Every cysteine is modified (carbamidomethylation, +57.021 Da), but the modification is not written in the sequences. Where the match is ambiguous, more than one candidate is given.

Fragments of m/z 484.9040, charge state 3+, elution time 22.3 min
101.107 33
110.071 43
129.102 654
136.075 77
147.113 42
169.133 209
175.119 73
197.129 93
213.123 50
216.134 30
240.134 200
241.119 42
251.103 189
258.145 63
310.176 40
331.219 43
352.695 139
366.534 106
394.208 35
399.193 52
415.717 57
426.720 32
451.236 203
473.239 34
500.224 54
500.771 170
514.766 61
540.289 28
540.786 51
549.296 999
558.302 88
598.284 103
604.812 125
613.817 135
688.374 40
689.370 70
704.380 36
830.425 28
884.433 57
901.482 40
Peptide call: KEPVAGS(+79.97)PFERR, probability 99%
Mods: phosphorylation on S7; Chemical formula: C60H98N19O21P; Monoisotopic mass: 1451.6922 Da; Explained intensity: 59%; Bonds covered: 5 of 11; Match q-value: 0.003; Observed mass: 1451.690 Da; Residues the ladder does not order: K1-E2, P3-V4, A5-S7, P8-E10
Fragment matches:
101.11 a1
169.13 internal PV-CO
175.12 y1
197.13 internal PV
240.13 b2-H2O
241.12 b2-NH3
258.15 b2
331.22 y2
352.70 y5 2+
399.19 y10 3+
415.72 y7-H3PO4 2+
451.24 y8-H3PO4 2+
500.22 y8 2+
500.77 y9-H3PO4 2+
549.30 y10-H3PO4 2+
598.28 y10 2+
613.82 y11-H3PO4 2+
704.38 y5
830.43 y7-H3PO4

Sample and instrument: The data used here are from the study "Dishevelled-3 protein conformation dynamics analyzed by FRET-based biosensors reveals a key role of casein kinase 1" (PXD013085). The sample was prepared from Homo sapiens. Sample conditions: strain: HEK293; material: immunoprecipitated FLAG-DVL3 gel band from cells; genotype: FLAG-DVL3 overexpression; extract: TiO2 phosphopeptide enrichment; method: nanoLC-MS/MS DDA HCD, 65 min gradient. Enzymatic digestion was performed using trypsin. Ions fragmented via HCD.